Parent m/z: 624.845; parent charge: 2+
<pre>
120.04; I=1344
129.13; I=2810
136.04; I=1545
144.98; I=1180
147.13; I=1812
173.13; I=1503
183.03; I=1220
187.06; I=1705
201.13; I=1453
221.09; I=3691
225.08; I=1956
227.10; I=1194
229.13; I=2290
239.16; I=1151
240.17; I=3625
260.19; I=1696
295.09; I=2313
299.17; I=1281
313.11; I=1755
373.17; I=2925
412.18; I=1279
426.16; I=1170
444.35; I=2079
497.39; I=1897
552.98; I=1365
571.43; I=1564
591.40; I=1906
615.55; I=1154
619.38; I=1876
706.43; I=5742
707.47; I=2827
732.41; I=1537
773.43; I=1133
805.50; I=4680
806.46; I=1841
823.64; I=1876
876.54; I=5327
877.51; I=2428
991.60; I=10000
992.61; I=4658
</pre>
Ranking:
- GSIDAVDFALLK | high, 99%
Explained intensity: 63%
Backbone bonds with an ion: 9 of 11
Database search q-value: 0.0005
Protein's organism: Ruminiclostridium cellulolyticum
Observed mass: 1247.675 Da
Cleavage: one end was not made by the enzyme
Stretches of unproven order: G1-S2, A9-L10
Peak assignments: 147.13 is y1 | 260.19 is y2 | 444.35 is y4 | 591.40 is y5 | 706.43 is y6 | 805.50 is y7 | 876.54 is y8 | 991.60 is y9 | 552.98 is y10²⁺ | 144.98 is b2 | 373.17 is b4 | 129.13 is y1-H2O | 240.17 is b3-H2O | 426.16 is b5-H2O | 120.04 is imm. F | 707.47 is y6 iso1 | 806.46 is y7 iso1 | 877.51 is y8 iso1 | 992.61 is y9 iso1

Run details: Sample details: organism: Ruminiclostridium cellulolyticum + Desulfovibrio vulgaris + Methanospirillum hungatei + Methanosaeta concilii; strain: H10 + Hildenborough + JF-1 + GP6; material: cells (quad-culture cell pellet); medium: modified VM medium with 10 g/L cellulose. Enzyme: trypsin. How were the spectra acquired? On LTQ Orbitrap Elite, using HCD. Low-resolution MS/MS; allow 0.5 m/z on fragment masses.